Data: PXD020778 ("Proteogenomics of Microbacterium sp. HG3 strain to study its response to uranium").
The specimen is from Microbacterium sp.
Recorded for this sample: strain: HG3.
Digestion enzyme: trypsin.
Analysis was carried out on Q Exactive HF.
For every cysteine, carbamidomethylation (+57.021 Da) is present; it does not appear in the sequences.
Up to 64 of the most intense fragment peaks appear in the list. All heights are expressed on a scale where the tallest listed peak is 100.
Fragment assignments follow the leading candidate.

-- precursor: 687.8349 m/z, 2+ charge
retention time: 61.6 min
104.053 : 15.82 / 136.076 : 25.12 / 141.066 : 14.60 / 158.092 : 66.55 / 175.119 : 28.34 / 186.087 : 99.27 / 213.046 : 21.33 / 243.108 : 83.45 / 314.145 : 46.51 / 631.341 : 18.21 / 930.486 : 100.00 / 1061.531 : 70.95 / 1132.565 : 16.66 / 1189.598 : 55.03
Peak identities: y1 = 175.119, y5 = 631.341, y8 = 930.486, y9 = 1061.531, y10 = 1132.565, y11 = 1189.598, b2 = 186.087, b3 = 243.108, b4 = 314.145, a2 = 158.092, imm(M) = 104.053
Call: NAGAMGLEDELVR
Confidence in the match: high
Modified residues: none; Elemental formula: C56H95N17O21S; Error: -4.1 ppm; Bond coverage: 6 of 12; Protein match: TetR/AcrR family transcriptional regulator (PWF71_09005, A0AAJ5SJE1); Order taken from the database: N1-A2, G6-E8, D9-V12